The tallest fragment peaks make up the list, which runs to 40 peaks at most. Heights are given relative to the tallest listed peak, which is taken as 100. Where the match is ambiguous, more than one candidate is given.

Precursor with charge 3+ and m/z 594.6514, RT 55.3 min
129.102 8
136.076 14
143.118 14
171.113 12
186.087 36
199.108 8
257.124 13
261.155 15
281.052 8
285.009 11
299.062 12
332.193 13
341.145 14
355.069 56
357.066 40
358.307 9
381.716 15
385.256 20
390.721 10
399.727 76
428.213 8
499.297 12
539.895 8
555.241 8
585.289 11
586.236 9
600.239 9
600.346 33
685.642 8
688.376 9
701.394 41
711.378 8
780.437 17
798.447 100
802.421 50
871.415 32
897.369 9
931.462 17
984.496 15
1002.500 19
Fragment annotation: 143.118 [a2], 171.113 [b2], 199.108 [int. PT], 385.256 [y3], 390.721 [y7-H2O 2+], 399.727 [y7 2+], 428.213 [b4], 499.297 [y4], 600.346 [y5], 701.394 [y6], 780.437 [y7-H2O], 798.447 [y7], 871.415 [b8], 984.496 [b9]
Hits:
* VAQEKADELPTTNPIR: very strong
Monoisotopic mass: 1780.9319 Da
Bonds covered: 8 of 15

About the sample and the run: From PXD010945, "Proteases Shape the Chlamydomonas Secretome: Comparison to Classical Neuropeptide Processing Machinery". The sample was obtained from Chlamydomonas reinhardtii. Sample details: material: soluble secretome of mating gametes; extract: SDS-PAGE gel slice, tryptic digest. The digest was prepared with trypsin. Instrument for these spectra: Orbitrap Fusion.